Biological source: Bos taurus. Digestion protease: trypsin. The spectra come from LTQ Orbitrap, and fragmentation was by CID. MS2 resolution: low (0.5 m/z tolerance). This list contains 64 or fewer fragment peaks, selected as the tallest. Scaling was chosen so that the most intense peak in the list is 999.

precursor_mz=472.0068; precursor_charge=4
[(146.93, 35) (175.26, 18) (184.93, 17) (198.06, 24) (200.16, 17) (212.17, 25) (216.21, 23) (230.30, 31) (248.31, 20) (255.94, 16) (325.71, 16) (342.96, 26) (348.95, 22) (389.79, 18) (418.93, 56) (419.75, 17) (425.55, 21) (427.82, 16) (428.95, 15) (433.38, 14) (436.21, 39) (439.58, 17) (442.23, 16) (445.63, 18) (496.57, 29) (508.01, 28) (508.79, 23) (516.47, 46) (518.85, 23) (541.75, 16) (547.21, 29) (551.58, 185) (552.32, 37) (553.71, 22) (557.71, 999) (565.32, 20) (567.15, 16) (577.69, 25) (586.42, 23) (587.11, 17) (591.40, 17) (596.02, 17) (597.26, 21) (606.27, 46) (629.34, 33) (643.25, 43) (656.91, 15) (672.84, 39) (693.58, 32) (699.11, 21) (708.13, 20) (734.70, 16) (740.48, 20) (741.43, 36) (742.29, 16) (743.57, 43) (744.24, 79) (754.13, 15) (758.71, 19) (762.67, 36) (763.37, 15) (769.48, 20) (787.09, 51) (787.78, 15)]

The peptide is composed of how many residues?
The peptide has 19 residues.

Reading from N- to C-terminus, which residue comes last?
Lysine (K).

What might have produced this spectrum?
SKPSAASPKPGALKESSDK
Confidence: near certain
Runners-up: none found

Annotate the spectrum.
y4 = 436.21, y10²⁺ = 516.47, y15²⁺ = 743.57, y16²⁺ +S = 787.09, y17³⁺ +P = 557.71, b2 +SK = 216.21, b7 = 629.34, y5-H2O = 547.21, y17-H2O³⁺ = 551.58